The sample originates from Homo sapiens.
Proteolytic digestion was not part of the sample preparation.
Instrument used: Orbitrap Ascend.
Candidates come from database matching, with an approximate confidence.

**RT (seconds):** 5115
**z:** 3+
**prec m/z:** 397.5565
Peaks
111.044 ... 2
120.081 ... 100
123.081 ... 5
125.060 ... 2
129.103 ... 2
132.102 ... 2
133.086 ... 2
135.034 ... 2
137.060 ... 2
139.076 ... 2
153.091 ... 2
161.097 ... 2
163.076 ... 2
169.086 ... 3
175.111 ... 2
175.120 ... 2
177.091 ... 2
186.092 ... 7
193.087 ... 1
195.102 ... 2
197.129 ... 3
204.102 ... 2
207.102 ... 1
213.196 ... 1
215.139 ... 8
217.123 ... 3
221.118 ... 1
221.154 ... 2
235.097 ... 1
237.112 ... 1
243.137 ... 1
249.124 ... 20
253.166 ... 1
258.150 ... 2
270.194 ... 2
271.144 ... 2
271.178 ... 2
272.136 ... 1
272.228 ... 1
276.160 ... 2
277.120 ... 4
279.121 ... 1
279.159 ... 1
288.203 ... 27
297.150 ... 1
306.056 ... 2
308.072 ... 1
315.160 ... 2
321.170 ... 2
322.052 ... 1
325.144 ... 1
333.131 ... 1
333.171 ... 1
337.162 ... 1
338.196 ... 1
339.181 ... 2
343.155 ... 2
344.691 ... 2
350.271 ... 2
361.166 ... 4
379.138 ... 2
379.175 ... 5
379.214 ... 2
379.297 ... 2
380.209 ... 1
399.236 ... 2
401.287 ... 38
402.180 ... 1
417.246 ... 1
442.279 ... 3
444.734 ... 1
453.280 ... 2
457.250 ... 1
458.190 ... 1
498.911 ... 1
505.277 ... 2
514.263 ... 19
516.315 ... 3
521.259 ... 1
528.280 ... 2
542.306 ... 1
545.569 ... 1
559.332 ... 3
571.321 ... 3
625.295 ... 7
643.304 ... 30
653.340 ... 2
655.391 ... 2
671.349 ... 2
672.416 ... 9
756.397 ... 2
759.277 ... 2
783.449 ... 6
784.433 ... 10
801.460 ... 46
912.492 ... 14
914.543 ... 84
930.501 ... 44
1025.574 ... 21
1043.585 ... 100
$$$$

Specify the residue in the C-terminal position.
That is leucine or isoleucine (L/I).

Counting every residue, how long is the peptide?
9 residues in total.

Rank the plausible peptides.
- FEIERDLRL: secure

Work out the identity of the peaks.
immonium F 120.081; y1 132.102; int(EI-CO) 215.139; int(EI) 243.137; a2 249.124; y2-H2O 270.194; y2-NH3 271.178; int(RD) 272.136; b2 277.120; y2 288.203; int(IER) 399.236; y3 401.287; int(IERD) 514.263; y4 516.315; int(EIER) 528.280; y5-NH3 655.391; y5 672.416; y6-H2O 783.449; y6-NH3 784.433; y6 801.460; y7 914.543; y8-H2O 1025.574; y8 1043.585

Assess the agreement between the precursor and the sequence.
The mass error is +1.8 ppm, as the calculated m/z is 397.5558.

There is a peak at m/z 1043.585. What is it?
The ion observed at m/z 1043.585 is y8. It represents the last 8 residues (EIERDLRL), charge 1+.

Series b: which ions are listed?
b2.